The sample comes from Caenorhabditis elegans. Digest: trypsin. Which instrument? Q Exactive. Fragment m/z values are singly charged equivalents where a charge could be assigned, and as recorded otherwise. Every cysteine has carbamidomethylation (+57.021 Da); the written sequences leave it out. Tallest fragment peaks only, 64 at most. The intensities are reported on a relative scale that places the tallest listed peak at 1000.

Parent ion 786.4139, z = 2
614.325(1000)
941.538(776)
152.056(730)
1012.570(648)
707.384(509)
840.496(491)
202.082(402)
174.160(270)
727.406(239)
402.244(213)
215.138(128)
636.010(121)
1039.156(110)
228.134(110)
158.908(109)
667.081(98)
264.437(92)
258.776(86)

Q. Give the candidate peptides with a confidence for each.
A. SNLNMATIIPDNIR - 99%

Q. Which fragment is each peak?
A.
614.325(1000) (y(5))
941.538(776) (y(8))
152.056(730) (unknown)
1012.570(648) (y(9))
707.384(509) (unknown)
840.496(491) (y(7))
202.082(402) (b(2))
174.160(270) (unknown)
727.406(239) (y(6))
402.244(213) (y(3))
215.138(128) (TI internal)
636.010(121) (unknown)
1039.156(110) (unknown)
228.134(110) (NL internal)
158.908(109) (unknown)
667.081(98) (unknown)
264.437(92) (unknown)
258.776(86) (unknown)

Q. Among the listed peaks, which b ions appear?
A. b2.